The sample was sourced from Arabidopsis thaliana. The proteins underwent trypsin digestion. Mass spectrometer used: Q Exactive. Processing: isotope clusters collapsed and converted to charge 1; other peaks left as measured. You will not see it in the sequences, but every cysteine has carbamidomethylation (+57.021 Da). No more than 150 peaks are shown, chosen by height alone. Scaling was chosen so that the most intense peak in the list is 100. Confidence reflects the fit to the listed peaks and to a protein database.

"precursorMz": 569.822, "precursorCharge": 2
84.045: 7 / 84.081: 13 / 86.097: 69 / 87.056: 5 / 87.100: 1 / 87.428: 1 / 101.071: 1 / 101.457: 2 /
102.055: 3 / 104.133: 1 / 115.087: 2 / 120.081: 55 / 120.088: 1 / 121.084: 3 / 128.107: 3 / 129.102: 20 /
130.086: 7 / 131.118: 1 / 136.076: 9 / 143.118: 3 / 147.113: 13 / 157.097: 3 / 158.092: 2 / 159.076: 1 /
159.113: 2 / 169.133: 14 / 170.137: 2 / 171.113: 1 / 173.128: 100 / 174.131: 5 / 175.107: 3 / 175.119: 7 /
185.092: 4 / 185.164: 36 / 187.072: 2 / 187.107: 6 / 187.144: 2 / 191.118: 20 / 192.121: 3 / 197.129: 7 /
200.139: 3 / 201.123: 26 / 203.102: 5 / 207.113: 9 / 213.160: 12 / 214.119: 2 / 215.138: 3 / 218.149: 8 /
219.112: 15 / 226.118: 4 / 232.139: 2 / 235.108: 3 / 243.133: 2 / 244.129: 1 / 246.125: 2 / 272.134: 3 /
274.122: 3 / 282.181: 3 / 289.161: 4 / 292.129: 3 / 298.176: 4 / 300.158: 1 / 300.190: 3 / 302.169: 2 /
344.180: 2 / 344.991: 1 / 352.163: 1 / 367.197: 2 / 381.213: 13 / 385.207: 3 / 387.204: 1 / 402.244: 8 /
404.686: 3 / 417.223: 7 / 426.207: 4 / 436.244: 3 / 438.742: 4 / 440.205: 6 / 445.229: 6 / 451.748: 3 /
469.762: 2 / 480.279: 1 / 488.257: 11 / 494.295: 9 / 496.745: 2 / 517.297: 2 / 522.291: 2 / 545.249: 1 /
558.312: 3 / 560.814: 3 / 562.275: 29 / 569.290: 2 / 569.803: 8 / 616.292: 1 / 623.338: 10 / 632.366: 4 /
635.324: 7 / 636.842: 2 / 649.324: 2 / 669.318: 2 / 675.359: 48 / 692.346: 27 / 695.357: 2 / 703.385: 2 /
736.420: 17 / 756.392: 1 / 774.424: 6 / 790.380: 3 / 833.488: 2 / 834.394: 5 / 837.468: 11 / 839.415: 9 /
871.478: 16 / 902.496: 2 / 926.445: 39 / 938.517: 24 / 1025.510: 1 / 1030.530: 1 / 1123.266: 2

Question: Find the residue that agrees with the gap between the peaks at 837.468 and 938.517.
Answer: The difference is 101.049, which corresponds to threonine (T), residue mass 101.048.

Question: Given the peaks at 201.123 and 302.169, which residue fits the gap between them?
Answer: The difference is 101.046, which corresponds to threonine (T), residue mass 101.048.

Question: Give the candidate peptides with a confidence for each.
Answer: SLTTLEIYAK (99%)

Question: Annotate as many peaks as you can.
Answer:
- a2, 173.128
- imm L/I, 86.097
- b2, 201.123
- y8, 938.517
- y1-H2O, 129.102
- y6, 736.420
- imm K-NH3, 84.081
- y1, 147.113
- y3, 381.213
- y7, 837.468
- y5, 623.338
- y4, 494.295
- imm Y, 136.076
- y2, 218.149
- imm E-H2O, 84.045
- y1-NH3, 130.086
- int. TTLE, 445.229
- a2 isotope, 174.131
- b4-H2O, 385.207
- y2-H2O, 200.139
- imm E, 102.055
- parent-H2O(2+), 560.814
- int. TLE, 344.180
- b3, 302.169
- y9-H2O(2+), 517.297
- y8(2+), 469.762
- imm L/I isotope, 87.100

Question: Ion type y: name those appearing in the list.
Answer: y1, y2, y3, y4, y5, y6, y7 and y8.